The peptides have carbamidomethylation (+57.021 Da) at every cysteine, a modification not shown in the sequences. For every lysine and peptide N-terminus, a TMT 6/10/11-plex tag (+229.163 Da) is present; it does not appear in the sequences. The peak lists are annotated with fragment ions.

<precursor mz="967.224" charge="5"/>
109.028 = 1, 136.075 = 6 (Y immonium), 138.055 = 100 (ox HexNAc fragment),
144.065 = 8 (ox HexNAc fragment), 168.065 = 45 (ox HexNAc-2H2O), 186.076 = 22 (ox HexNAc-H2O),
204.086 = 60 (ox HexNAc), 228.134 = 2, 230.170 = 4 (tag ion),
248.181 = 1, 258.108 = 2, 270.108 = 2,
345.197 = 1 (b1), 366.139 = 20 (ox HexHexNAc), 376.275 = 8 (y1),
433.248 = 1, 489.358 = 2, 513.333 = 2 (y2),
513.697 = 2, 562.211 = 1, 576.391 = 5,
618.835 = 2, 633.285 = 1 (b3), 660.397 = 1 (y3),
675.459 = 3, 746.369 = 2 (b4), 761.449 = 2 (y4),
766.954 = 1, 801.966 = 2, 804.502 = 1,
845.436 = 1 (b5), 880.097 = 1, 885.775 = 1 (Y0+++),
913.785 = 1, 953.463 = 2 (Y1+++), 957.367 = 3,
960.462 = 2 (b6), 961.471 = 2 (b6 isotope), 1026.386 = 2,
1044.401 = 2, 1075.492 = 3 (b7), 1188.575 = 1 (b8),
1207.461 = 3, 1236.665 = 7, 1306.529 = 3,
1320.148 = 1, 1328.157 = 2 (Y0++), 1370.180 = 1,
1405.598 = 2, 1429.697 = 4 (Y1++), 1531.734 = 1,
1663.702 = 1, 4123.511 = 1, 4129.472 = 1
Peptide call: DQCIVDDITYNVNDTFHK with an N-glycan of about 2175 Da, composition not settled, taking the precursor as the M+2 isotope peak
Confidence: 90%

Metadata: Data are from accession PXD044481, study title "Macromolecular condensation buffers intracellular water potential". The sample was sourced from Mus musculus. Sample conditions: material: primary lung fibroblasts; tmt channels: control, hypoosmotic, hyperosmotic, low temperature, high temperature (duplicates) mixed in one run. Peptides were produced with trypsin as the protease. Instrument: Q Exactive (fragmentation by HCD).